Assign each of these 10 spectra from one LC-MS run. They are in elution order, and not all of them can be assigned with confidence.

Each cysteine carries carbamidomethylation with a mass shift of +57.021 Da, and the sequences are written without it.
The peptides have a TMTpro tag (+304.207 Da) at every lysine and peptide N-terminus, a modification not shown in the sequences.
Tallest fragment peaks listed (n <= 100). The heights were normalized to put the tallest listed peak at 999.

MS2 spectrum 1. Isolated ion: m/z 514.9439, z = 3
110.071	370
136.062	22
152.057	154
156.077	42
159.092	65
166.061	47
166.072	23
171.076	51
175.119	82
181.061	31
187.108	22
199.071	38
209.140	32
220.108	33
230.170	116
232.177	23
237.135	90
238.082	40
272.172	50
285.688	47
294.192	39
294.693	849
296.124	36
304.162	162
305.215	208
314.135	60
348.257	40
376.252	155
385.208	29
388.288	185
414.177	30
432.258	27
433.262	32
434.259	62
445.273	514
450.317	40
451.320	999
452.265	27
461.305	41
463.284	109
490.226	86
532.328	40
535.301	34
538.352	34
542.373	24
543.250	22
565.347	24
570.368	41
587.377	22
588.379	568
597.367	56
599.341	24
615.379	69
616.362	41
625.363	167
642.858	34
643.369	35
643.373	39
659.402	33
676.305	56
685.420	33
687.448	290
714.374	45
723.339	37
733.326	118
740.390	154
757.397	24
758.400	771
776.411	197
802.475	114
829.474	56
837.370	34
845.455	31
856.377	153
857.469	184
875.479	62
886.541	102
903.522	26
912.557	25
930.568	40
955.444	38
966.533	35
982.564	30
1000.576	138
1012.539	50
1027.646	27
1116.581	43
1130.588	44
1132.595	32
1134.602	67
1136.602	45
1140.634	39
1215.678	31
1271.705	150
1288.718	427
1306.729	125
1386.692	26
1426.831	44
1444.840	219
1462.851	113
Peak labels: 451.320 y(1)+, 588.379 y(2)+, 294.693 y(2)++, 687.448 y(3)+, 802.475 y(4)+, 903.522 y(5)+, 452.265 y(5)++, 1000.576 y(6)+, 376.252 b(1)+, 543.250 b(2)+, 856.377 b(5)+, 955.444 b(6)+, 570.368 y(2)-H2O+, 982.564 y(6)-H2O+, 535.301 y(7)-H3PO4++, 445.273 b(2)-H3PO4+, 643.373 b(4)-H3PO4+, 723.339 b(4)-H2O+, 758.400 b(5)-H3PO4+, 857.469 b(6)-H3PO4+, 348.257 a(1)+, 209.140 int. VH-CO, 237.135 int. VH, 296.124 int. PTD-H2O, 314.135 int. PTD, 110.071 imm H, 305.215 cleaved tag
Assignment: AS[Phospho]PTDVHK
P(correct): 0.99
Other contenders: none

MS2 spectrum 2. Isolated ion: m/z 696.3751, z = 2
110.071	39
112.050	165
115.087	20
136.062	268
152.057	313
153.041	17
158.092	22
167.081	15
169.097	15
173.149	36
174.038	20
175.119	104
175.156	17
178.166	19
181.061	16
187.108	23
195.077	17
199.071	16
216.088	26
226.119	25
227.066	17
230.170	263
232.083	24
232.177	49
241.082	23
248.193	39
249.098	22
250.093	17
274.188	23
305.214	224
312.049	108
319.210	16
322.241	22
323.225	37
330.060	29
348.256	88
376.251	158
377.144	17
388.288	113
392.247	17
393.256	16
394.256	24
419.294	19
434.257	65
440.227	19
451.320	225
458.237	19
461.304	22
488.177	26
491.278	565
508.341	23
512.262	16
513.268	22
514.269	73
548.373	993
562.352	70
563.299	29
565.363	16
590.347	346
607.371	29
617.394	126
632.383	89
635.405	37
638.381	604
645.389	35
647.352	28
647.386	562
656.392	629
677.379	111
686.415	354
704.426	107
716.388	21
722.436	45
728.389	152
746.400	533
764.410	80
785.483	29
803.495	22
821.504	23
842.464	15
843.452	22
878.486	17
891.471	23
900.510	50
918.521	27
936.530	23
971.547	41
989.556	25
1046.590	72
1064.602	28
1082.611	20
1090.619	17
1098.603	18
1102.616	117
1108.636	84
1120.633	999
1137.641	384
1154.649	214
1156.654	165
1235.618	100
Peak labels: 451.320 y(1)+, 548.373 y(2)+, 376.251 b(1)+, 491.278 b(2)+, 590.347 b(3)+, 677.379 b(4)+, 617.394 y(3)-H3PO4+, 704.426 y(4)-H3PO4+, 803.495 y(5)-H3PO4+, 918.521 y(6)-H3PO4+, 746.400 b(5)-H3PO4+, 843.452 b(6)-H3PO4+, 348.256 a(1)+, 562.352 a(3)+, 647.386 precursor-H3PO4++, 305.214 cleaved tag
Assignment: ADVSS[Phospho]PK
P(correct): 0.95
Other contenders: none

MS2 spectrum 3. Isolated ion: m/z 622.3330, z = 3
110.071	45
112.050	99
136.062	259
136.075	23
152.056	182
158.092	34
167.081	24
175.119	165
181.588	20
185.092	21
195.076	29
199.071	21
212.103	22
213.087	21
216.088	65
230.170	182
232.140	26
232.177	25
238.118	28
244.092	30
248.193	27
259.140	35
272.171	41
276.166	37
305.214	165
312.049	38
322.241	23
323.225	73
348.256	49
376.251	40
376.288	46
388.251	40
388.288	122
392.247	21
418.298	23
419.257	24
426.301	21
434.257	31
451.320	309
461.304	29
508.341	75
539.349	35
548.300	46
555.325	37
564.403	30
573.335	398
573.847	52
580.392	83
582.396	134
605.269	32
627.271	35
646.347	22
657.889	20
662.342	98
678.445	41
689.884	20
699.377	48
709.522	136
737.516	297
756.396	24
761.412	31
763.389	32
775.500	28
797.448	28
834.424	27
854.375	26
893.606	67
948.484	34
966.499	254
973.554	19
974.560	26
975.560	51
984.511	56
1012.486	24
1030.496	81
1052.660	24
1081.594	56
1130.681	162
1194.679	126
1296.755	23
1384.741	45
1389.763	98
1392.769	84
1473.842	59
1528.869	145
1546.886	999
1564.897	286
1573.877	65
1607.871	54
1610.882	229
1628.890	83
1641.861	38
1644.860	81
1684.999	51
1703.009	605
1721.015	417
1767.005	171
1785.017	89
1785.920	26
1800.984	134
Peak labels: 175.119 y(1)+, 276.166 y(2)+, 573.335 y(5)+, 737.516 b(1)+, 461.304 b(3)++, 158.092 y(1)-NH3+, 259.140 y(2)-NH3+, 555.325 y(5)-H2O+, 699.377 y(7)-H3PO4+, 1030.496 y(10)-H3PO4+, 1194.679 b(6)-H3PO4+, 689.884 b(8)-H3PO4++, 709.522 a(1)+, 893.606 a(3)+, 305.214 cleaved tag
Assignment: KPSM[Oxidation]GS[Phospho]PSLTR
P(correct): 0.99
Other contenders: none

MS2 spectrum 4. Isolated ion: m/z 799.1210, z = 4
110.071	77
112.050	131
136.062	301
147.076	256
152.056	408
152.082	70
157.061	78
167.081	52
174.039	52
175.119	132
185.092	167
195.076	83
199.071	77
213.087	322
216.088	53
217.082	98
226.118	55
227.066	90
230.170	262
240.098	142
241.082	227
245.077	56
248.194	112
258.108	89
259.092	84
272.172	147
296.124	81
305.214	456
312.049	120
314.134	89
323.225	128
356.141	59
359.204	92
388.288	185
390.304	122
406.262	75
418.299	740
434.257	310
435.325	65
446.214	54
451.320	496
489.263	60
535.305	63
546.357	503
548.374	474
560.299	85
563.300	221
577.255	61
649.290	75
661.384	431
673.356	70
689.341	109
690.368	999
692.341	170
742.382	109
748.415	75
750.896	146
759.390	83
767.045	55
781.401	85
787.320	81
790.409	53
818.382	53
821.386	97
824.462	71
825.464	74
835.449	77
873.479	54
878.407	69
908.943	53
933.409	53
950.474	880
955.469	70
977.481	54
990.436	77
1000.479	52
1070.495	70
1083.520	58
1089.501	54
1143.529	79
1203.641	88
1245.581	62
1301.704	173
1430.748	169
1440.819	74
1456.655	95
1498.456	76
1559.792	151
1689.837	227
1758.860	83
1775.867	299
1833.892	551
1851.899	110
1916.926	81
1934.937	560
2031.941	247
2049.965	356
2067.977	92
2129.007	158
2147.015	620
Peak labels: 175.119 y(1)+, 272.172 y(2)+, 359.204 y(3)+, 690.368 y(6)+, 418.299 b(1)+, 546.357 b(2)+, 661.384 b(3)+, 748.415 b(4)+, 835.449 b(5)+, 950.474 b(6)+, 759.390 y(7)-H3PO4+, 1301.704 y(12)-H3PO4+, 1430.748 y(13)-H3PO4+, 1559.792 y(14)-H3PO4+, 1775.867 y(16)-H3PO4+, 1245.581 b(9)-H2O+, 390.304 a(1)+, 296.124 int. PDT-H2O, 314.134 int. PDT, 110.071 imm H, 305.214 cleaved tag
Assignment: LQDSSDPDTGSEEEVSSRLS[Phospho]PPHSPR
P(correct): 0.85
Other contenders: none

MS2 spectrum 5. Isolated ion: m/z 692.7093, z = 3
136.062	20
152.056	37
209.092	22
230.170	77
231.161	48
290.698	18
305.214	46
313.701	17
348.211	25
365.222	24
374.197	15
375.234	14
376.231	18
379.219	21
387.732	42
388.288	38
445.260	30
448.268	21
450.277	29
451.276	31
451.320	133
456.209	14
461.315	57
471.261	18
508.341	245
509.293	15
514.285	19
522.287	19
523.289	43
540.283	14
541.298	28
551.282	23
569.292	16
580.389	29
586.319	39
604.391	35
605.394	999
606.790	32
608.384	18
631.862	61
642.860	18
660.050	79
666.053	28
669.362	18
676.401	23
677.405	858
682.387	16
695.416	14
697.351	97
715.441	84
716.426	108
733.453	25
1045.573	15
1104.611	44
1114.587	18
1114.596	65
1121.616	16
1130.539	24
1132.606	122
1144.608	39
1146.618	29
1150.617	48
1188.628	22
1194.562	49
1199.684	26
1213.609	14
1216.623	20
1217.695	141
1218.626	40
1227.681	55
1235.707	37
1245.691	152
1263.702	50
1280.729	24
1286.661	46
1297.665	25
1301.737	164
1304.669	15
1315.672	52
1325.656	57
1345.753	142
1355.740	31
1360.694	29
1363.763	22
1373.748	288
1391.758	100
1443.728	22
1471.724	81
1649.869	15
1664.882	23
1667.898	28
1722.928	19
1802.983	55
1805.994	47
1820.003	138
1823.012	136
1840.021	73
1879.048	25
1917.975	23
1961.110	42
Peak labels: 451.320 y(1)+, 508.341 y(2)+, 605.394 y(3)+, 733.453 y(4)+, 461.315 b(1)+, 231.161 b(1)++, 608.384 b(2)+, 695.416 b(3)+, 348.211 b(3)++, 445.260 b(5)++, 1471.724 b(10)+, 715.441 y(4)-H2O+, 716.426 y(4)-NH3+, 677.405 b(3)-H2O+, 387.732 b(4)-H2O++, 1045.573 b(7)-H3PO4+, 523.289 b(7)-H3PO4++, 1132.606 b(8)-H3PO4+, 606.790 b(8)-H2O++, 1245.691 b(9)-H3PO4+, 1325.656 b(9)-H2O+, 1373.748 b(10)-H3PO4+, 580.389 a(2)+, 1443.728 a(10)+, 660.050 precursor-H3PO4+++, 305.214 cleaved tag
Assignment: RFSPPSS[Phospho]SLQPGK
P(correct): 0.50
Other contenders: RFSPPS[Phospho]SSLQPGK [0.30]; RFS[Phospho]PPSSSLQPGK [0.15]

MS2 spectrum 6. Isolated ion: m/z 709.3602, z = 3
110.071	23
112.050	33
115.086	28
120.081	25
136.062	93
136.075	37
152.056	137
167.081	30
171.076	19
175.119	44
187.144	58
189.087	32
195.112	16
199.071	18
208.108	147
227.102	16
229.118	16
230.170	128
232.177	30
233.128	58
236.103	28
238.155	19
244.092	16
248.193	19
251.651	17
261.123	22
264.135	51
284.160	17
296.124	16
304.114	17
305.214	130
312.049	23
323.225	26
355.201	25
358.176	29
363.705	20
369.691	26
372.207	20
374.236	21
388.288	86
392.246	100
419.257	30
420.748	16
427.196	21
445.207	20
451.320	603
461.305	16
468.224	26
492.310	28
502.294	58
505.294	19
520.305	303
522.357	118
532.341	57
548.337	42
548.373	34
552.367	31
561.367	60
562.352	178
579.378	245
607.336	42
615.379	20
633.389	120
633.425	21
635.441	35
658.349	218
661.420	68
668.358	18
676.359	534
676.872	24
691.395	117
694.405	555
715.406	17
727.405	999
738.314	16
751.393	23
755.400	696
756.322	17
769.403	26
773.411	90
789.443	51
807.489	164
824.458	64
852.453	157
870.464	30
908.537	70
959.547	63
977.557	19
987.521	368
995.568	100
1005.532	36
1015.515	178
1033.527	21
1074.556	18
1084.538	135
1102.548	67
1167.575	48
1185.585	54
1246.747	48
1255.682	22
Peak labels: 451.320 y(1)+, 579.378 y(2)+, 694.405 y(3)+, 807.489 y(4)+, 908.537 y(5)+, 995.568 y(6)+, 1255.682 y(8)+, 676.872 y(9)++, 392.246 b(1)+, 520.305 b(2)+, 607.336 b(3)+, 561.367 y(2)-H2O+, 562.352 y(2)-NH3+, 977.557 y(6)-H2O+, 668.358 y(9)-NH3++, 502.294 b(2)-H2O+, 676.359 b(4)-H3PO4+, 756.322 b(4)-H2O+, 773.411 b(5)-H3PO4+, 870.464 b(6)-H3PO4+, 1033.527 b(7)-H3PO4+, 492.310 a(2)+, 358.176 int. PPY, 445.207 int. PPYS, 136.075 imm Y, 305.214 cleaved tag
Assignment: SQSS[Phospho]PPYSTIDQK
P(correct): 0.98
Other contenders: none

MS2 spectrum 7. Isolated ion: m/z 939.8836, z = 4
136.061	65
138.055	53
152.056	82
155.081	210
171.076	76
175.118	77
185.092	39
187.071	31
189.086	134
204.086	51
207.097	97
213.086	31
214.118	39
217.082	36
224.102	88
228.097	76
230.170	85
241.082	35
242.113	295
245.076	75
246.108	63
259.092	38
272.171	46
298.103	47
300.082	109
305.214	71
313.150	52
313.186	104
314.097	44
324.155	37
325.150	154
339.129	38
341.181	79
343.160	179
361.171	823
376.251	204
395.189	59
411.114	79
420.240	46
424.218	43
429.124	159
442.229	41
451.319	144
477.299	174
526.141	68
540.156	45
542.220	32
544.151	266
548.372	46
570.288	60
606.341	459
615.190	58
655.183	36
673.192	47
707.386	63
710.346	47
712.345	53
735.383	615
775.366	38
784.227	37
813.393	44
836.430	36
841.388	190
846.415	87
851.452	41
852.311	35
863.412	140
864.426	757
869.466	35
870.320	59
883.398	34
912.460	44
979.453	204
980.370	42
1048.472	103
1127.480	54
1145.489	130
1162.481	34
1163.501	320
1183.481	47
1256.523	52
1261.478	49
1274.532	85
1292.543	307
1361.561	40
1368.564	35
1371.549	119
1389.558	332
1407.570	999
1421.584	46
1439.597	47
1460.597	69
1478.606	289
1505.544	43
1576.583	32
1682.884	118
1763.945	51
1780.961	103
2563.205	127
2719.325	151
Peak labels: 207.097 y(2)+, 361.171 y(4)+, 376.251 b(1)+, 477.299 b(2)+, 606.341 b(3)+, 735.383 b(4)+, 864.426 b(5)+, 979.453 b(6)+, 1261.478 b(8)+, 1505.544 b(10)+, 1576.583 b(11)+, 189.086 y(2)-H2O+, 246.108 y(3)-H2O+, 343.160 y(4)-H2O+, 846.415 b(5)-H2O+, 1048.472 b(7)-H3PO4+, 1163.501 b(8)-H3PO4+, 1292.543 b(9)-H3PO4+, 1407.570 b(10)-H3PO4+, 1478.606 b(11)-H3PO4+, 707.386 a(4)+, 836.430 a(5)+, 155.081 int. PG, 187.071 int. DA, 217.082 int. ED-CO, 224.102 int. PGS-H2O, 241.082 int. EE-H2O, 242.113 int. PGS, 245.076 int. ED, 259.092 int. EE, 313.150 int. APGS, 305.214 cleaved tag
Assignment: ATEEEDS[Phospho]DEDAVLAPS[Phospho]GVTGAGTGDEGDGQAPGST
P(correct): 0.35
Other contenders: ATEEEDS[Phospho]DEDAVLAPSGVTGAGT[Phospho]GDEGDGQAPGST [0.30]; ATEEEDS[Phospho]DEDAVLAPSGVT[Phospho]GAGTGDEGDGQAPGST [0.25]

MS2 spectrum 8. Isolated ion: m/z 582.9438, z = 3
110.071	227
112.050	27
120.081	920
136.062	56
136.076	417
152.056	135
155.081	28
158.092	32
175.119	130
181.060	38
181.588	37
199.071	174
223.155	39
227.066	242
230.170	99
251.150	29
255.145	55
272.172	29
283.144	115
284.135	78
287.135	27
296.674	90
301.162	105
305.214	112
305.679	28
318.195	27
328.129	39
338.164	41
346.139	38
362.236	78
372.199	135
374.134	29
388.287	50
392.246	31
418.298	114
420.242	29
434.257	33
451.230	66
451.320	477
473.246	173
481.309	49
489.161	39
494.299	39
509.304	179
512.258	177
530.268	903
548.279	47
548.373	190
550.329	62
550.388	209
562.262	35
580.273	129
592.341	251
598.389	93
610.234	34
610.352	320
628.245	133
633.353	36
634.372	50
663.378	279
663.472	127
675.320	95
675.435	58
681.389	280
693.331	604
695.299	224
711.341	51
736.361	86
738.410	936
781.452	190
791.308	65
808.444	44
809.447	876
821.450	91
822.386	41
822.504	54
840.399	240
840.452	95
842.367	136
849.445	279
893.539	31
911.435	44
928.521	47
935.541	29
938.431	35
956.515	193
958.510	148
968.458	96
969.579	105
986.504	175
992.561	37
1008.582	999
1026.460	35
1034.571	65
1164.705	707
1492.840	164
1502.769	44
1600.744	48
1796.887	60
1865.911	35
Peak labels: 175.119 y(1)+, 628.245 y(6)+, 791.308 y(7)+, 362.236 b(1)+, 509.304 b(2)+, 610.352 b(3)+, 681.389 b(4)+, 738.410 b(5)+, 809.447 b(6)+, 956.515 b(7)+, 158.092 y(1)-NH3+, 301.162 y(3)-H3PO4+, 372.199 y(4)-H3PO4+, 473.246 y(5)-H3PO4+, 530.268 y(6)-H3PO4+, 610.234 y(6)-H2O+, 693.331 y(7)-H3PO4+, 840.399 y(8)-H3PO4+, 911.435 y(9)-H3PO4+, 968.458 y(10)-H3PO4+, 592.341 b(3)-H2O+, 663.378 b(4)-H2O+, 481.309 a(2)+, 781.452 a(6)+, 928.521 a(7)+, 287.135 int. GTAG, 120.081 imm F, 136.076 imm Y, 305.214 cleaved tag
Assignment: GFTAGAFYGTAGS[Phospho]R
P(correct): 0.99
Other contenders: none

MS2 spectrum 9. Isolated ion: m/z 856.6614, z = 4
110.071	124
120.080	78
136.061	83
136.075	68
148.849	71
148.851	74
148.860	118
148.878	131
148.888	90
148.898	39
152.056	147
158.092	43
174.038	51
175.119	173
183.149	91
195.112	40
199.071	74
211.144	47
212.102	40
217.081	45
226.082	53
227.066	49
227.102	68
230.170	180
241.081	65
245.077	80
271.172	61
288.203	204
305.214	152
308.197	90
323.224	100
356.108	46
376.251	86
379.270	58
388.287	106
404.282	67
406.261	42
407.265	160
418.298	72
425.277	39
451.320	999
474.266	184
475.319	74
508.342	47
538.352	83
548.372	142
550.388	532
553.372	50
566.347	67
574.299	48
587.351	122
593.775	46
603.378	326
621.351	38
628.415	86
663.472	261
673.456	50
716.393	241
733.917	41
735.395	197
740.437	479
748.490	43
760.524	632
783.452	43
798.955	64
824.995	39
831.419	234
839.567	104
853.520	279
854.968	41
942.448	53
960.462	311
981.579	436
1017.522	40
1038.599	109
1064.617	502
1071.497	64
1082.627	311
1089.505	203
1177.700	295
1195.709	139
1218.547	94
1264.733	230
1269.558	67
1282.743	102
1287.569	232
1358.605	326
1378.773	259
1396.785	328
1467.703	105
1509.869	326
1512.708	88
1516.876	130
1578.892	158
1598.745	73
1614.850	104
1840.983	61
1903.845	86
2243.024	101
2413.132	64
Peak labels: 175.119 y(1)+, 288.203 y(2)+, 474.266 y(4)+, 587.351 y(5)+, 716.393 y(6)+, 831.419 y(7)+, 960.462 y(8)+, 1089.505 y(9)+, 1218.547 y(10)+, 376.251 b(1)+, 475.319 b(2)+, 603.378 b(3)+, 740.437 b(4)+, 853.520 b(5)+, 981.579 b(6)+, 1082.627 b(7)+, 1195.709 b(8)+, 1282.743 b(9)+, 1396.785 b(10)+, 1509.869 b(11)+, 798.955 b(12)++, 158.092 y(1)-NH3+, 942.448 y(8)-H2O+, 1071.497 y(9)-H2O+, 1287.569 y(11)-H3PO4+, 1358.605 y(12)-H3PO4+, 1064.617 b(7)-H2O+, 1177.700 b(8)-H2O+, 1264.733 b(9)-H2O+, 1378.773 b(10)-H2O+, 1578.892 b(12)-H2O+, 854.968 b(13)-NH3++, 199.071 int. SE-H2O, 217.081 int. SE, 227.066 int. ED-H2O, 245.077 int. ED, 110.071 imm H, 305.214 cleaved tag
Assignment: AVQHLQTISNLSENQAS[Phospho]EEEDELGELR
P(correct): 0.99
Other contenders: none

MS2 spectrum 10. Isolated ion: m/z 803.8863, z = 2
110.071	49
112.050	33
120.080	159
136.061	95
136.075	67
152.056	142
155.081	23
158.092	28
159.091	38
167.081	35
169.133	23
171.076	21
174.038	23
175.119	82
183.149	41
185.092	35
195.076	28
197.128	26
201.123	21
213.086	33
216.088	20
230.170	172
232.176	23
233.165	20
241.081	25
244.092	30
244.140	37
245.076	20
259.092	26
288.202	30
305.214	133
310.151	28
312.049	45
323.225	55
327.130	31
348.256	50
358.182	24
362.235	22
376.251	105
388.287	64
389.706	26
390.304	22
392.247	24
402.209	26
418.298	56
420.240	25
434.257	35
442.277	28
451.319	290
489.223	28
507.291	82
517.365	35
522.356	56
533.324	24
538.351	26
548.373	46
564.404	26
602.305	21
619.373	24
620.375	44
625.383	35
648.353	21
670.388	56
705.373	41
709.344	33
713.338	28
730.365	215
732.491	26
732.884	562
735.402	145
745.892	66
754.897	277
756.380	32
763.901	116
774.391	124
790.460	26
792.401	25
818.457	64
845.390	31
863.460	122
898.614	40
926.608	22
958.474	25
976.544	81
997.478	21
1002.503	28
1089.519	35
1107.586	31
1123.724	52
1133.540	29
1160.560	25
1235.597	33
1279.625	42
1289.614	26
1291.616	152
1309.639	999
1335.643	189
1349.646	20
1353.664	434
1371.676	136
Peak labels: 175.119 y(1)+, 376.251 b(1)+, 507.291 b(2)+, 620.375 b(3)+, 735.402 b(4)+, 863.460 b(5)+, 976.544 b(6)+, 1107.586 b(7)+, 158.092 y(1)-NH3+, 244.140 y(2)-H3PO4+, 402.209 y(4)-H3PO4+, 774.391 y(7)-H3PO4+, 1002.503 y(9)-H3PO4+, 1133.540 y(10)-H3PO4+, 348.256 a(1)+, 754.897 precursor-H3PO4++, 305.214 cleaved tag
Assignment: AMLDQLMGTS[Phospho]R
P(correct): 0.90
Other contenders: AMLDQLMGT[Phospho]SR [0.10]

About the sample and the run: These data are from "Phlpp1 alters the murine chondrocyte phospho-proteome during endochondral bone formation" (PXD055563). The sample was taken from Mus musculus. Recorded for this sample: material: chondrocytes; extract: phosphopeptide enriched (Fe-NTA); fraction: 06. Proteins were digested with trypsin. The measurements were made on Orbitrap Fusion Lumos.